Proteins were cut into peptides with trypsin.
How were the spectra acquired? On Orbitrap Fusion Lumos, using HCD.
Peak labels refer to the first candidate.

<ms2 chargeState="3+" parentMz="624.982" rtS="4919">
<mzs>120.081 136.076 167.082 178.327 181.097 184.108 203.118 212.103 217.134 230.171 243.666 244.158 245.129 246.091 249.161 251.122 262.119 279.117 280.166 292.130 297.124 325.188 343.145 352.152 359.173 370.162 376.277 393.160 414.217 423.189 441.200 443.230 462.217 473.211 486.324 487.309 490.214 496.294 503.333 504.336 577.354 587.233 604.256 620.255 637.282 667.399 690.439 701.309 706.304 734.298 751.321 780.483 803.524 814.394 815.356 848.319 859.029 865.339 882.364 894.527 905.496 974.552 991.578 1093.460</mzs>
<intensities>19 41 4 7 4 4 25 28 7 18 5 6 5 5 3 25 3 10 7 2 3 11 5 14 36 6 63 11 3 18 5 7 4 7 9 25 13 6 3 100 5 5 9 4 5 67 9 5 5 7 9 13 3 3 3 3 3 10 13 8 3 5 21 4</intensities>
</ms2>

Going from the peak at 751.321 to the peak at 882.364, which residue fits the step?
Peak-to-peak difference 131.043; matches methionine (M), residue mass 131.040.

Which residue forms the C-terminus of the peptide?
K (lysine).

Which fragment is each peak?
- y1, 376.277
- y2, 504.336
- y3, 667.399
- y4, 780.483
- y5, 894.527
- y6, 991.578
- y6++, 496.294
- b2, 279.117
- b3, 393.160
- b4, 490.214
- b5, 637.282
- b6, 751.321
- b7, 882.364
- b9, 1093.460
- y2-H2O, 486.324
- y2-NH3, 487.309
- y2-NH3++, 244.158
- y6-NH3, 974.552
- b5-NH3, 620.255
- b6-NH3, 734.298
- b7-NH3, 865.339
- a2, 251.122
- a4, 462.217
- internal NP-CO, 184.108
- internal NP, 212.103
- internal PF-CO, 217.134
- internal PF, 245.129
- internal MN, 246.091
- internal FN, 262.119
- internal YQ, 292.130
- internal PNL, 325.188
- internal MNP, 343.145
- internal NPF, 359.173
- internal PFNMPN, 701.309
- F immonium, 120.081
- Y immonium, 136.076
- cleaved tag, 230.171

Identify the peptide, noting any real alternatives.
FMNPFNMPNLYQK[+229.1629]
Match confidence: 99%

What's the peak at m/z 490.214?
The signal at m/z 490.214 corresponds to b4, namely the first 4 residues (FMNP), charge 1+.

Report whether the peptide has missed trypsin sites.
No.

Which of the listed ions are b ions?
b2, b3, b4, b5, b6, b7 and b9.